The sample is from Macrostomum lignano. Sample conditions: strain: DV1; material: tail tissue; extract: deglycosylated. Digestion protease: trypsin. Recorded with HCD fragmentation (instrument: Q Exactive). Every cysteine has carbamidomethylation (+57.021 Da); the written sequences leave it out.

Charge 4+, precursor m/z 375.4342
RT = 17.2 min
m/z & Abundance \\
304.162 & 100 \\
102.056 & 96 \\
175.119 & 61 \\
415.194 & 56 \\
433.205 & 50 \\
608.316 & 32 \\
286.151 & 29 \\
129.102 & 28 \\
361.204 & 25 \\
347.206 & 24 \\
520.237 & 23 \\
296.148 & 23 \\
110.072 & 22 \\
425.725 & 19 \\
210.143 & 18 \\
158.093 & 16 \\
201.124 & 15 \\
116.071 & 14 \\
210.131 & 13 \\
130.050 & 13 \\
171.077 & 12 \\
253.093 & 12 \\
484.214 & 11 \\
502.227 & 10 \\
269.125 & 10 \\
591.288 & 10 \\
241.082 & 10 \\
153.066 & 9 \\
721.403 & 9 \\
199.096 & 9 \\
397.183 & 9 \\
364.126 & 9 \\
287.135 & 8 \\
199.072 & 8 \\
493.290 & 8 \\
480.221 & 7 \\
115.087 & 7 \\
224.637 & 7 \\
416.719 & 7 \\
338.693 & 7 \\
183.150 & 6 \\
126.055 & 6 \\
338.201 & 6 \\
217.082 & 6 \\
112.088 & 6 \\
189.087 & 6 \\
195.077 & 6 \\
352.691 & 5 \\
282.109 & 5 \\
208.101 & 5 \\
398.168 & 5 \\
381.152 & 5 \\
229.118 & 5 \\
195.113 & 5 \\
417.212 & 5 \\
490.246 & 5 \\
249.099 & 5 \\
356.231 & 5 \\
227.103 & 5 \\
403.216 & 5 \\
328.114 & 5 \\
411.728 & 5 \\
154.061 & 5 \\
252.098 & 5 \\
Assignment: KVQHDLEESEER
Est. probability: 99%
Competing matches: nothing close
Elemental formula: C61H99N19O25 | Error: +1.2 ppm | Matched intensity: 71% | Backbone bonds with an ion: 9 of 11 | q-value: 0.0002 | Residues whose order the peaks leave open: K1-Q3
Fragment annotation:
y1: 175.119
y2: 304.162
y3: 433.205
y4: 520.237
b3: 356.231
b4: 493.290
b5: 608.316
b6: 721.403
b6(2+): 361.204
b7(2+): 425.725
b8(2+): 490.246
y1-NH3: 158.093
y2-H2O: 286.151
y2-NH3: 287.135
y3-H2O: 415.194
y3-H2O(2+): 208.101
y4-H2O: 502.227
y6-NH3(2+): 381.152
b5-NH3: 591.288
b5-NH3(2+): 296.148
b6-NH3(2+): 352.691
b7-H2O(2+): 416.719
b7-NH3(2+): 417.212
int ES-CO: 189.087
int ES-H2O: 199.072
int DL-CO: 201.124
int ES: 217.082
int DL: 229.118
int HD: 253.093
int VQHD: 480.221
immonium E: 102.056
immonium H: 110.072
immonium R-NH3: 112.088